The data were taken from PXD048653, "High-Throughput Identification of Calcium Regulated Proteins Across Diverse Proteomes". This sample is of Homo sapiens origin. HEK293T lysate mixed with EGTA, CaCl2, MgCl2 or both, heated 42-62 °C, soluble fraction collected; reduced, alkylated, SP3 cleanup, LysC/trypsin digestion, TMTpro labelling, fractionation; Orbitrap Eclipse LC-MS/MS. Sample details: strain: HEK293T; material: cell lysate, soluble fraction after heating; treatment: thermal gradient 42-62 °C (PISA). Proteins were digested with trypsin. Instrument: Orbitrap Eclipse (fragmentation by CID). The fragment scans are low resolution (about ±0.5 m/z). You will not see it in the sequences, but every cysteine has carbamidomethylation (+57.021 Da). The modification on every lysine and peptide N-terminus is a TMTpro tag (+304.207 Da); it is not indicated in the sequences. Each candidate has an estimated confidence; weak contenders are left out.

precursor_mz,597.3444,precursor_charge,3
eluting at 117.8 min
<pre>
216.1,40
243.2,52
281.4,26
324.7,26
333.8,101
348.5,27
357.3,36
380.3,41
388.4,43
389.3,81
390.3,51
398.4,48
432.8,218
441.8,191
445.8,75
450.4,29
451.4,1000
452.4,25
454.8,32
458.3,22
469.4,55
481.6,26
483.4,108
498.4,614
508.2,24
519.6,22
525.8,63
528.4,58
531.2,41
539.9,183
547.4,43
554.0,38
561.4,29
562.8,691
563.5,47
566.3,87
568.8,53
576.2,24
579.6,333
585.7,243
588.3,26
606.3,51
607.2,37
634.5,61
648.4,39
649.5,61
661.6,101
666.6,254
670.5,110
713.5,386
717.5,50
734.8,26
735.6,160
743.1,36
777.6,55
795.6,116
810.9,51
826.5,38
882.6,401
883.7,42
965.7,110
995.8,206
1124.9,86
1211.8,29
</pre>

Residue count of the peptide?
Residue count: 10.

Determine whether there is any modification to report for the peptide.
Nope.

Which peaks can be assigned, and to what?
- 333.8: y3^2
- 398.4: y4^2
- 432.8: b5-H2O^2
- 441.8: b5^2
- 451.4: y1
- 452.4: y1 iso1
- 454.8: y5^2
- 498.4: b6^2
- 528.4: y6^2
- 554.0: b7-H2O^2
- 562.8: b7^2
- 579.6: y2
- 634.5: b3
- 661.6: b9-H2O^2
- 666.6: y3
- 670.5: b9^2
- 735.6: b4
- 777.6: y4-H2O
- 795.6: y4
- 882.6: b5
- 883.7: b5 iso1
- 995.8: b6
- 1124.9: b7
- 1211.8: b8

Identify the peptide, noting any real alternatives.
DLTTFLESQK
Certainty: near certain

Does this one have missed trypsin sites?
Missed sites: 0.